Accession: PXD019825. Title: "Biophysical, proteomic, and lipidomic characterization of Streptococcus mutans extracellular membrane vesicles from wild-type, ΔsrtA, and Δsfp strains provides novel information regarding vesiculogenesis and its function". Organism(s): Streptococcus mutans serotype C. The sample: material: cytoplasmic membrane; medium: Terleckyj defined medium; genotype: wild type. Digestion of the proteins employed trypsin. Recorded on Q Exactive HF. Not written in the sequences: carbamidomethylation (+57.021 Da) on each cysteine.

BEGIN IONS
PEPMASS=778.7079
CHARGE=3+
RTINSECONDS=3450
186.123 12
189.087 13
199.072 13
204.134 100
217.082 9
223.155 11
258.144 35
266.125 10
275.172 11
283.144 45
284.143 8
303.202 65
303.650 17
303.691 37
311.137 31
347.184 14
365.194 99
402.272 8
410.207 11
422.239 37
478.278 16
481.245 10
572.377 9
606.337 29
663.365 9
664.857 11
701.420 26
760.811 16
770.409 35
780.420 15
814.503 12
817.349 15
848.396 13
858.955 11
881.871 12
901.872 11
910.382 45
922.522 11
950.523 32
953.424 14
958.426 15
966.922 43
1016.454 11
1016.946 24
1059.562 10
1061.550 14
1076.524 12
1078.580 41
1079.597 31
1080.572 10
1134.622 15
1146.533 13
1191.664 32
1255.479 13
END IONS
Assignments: {"y2 +GK": 204.13, "y3 +V": 303.20, "y4 +V": 402.27, "y6 +GL": 572.38, "y7 +E": 701.42, "y8 +I": 814.50, "b2 +DT": 217.08, "b11": 1255.48, "b13++ +HQ": 760.81, "b14++ +I": 817.35, "b15++ +E": 881.87, "b16++ +G": 910.38, "b17++ +L": 966.92, "b18++ +V": 1016.45, "y2-H2O": 186.12, "b2-H2O": 199.07, "b16-NH3++": 901.87, "b17-NH3++": 958.43, "a2": 189.09}
Leading candidate: DTDDATHSHQFHQIEGLVVGK (90%)
Mods: none | Chemical formula: C100H152N30O35 | Calculated mass: 2333.1036 Da | Protein match: Phenylalanine--tRNA ligase alpha subunit (pheS, Q8CWX1) | Residues: 205-225 | Taxon: Streptococcus mutans | Order not fixed by the main ion series: D1-T2, D3-F11, H12-Q13, G20-K21